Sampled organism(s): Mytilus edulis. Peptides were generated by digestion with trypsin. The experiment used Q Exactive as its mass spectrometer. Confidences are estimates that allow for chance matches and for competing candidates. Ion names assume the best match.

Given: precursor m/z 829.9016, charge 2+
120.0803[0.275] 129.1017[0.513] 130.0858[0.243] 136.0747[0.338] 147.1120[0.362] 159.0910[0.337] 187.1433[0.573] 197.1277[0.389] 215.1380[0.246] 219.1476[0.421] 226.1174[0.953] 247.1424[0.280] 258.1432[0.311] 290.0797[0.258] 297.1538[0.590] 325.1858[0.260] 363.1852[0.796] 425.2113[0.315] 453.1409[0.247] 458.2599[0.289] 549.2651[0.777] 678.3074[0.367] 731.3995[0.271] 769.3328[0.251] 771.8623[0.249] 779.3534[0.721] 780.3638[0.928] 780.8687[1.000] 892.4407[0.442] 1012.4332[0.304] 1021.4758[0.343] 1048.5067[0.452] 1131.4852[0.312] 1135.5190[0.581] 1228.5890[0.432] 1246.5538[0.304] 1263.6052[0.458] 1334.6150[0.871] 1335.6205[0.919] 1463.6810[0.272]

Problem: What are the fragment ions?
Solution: 147.1120 (y1); 363.1852 (y3); 549.2651 (y4); 678.3074 (y5); 779.3534 (y6); 892.4407 (y7); 1021.4758 (y8); 1135.5190 (y9); 1334.6150 (y11); 780.3638 (y13^2+); 197.1277 (b2); 325.1858 (b3); 129.1017 (y1-H2O); 130.0858 (y1-NH3); 258.1432 (y2-H2O); 1246.5538 (y10-NH3); 771.8623 (y13-NH3^2+); 187.1433 (IT-CO internal); 215.1380 (IT internal); 226.1174 (PQ internal); 297.1538 (PQA internal); 425.2113 (PQAQ internal); 159.0910 (imm W); 780.8687 (y13^2+ M+1); 1335.6205 (y11 M+1)

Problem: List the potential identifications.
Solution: VPQAQNEITEWSEK
Match probability: 99%

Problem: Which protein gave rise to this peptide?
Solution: Sorting nexin-2 (MEDL_19186, A0A8S3R6G4), residues 416 to 429.

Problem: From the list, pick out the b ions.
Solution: b2 and b3.

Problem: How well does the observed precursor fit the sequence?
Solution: The theoretical m/z is 829.9047, which gives an error of -3.7 ppm.